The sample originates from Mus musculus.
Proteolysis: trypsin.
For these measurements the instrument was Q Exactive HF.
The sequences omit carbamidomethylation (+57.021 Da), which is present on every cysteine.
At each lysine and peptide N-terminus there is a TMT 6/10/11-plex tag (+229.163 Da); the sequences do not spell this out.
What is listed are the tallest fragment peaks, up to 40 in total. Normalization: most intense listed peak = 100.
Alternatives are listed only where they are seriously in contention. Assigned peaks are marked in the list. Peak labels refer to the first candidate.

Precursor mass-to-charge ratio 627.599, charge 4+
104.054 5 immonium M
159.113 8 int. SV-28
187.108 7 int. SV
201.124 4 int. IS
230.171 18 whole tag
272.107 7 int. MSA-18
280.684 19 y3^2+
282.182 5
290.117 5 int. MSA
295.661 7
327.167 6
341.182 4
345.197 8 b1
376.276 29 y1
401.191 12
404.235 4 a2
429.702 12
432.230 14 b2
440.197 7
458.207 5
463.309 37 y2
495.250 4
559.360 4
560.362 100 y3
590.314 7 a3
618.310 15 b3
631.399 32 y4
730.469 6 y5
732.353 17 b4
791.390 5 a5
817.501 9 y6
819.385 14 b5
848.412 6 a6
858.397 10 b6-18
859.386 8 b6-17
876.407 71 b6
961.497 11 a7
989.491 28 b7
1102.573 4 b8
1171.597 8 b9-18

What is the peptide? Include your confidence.
DSWNSGIISVMSALSVAPSK, 99%

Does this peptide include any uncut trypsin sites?
No missed cleavages.